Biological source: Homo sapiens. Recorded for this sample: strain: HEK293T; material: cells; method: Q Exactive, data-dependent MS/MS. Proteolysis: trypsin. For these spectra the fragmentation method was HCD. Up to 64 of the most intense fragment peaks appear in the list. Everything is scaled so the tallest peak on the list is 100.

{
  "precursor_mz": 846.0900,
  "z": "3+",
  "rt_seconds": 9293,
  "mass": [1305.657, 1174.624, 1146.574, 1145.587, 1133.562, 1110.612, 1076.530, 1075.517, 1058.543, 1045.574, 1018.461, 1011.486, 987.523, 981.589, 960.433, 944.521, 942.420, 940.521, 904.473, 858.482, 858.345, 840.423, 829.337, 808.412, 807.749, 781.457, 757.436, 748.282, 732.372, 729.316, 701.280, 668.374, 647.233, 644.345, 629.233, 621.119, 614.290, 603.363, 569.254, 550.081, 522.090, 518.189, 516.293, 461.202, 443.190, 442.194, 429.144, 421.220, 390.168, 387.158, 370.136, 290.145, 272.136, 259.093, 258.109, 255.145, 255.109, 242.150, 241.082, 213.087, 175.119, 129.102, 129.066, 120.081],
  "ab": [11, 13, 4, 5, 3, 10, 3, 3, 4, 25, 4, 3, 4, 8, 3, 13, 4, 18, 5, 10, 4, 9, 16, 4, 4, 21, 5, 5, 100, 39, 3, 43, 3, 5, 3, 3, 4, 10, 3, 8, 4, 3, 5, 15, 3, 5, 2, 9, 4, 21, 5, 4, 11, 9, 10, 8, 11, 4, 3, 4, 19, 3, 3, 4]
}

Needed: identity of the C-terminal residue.
Arginine (R)

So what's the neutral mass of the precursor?
In daltons, 2535.248, from (m/z − 1.00728) × 3.

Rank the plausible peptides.
#1 DRDVQDETYRLSAETLQQVNR: 0.99

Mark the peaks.
175.119 y1
516.293 y4
644.345 y5
757.436 y6
858.482 y7
987.523 y8
1058.543 y9
1145.587 y10
904.473 y15^2
272.136 b2
387.158 b3
614.290 b5
729.316 b6
858.345 b7
255.109 b2-NH3
370.136 b3-NH3
840.423 parent-NH3^3
421.220 int TYR

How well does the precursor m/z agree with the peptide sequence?
The calculated m/z comes out at 846.0844, for an error of +6.6 ppm.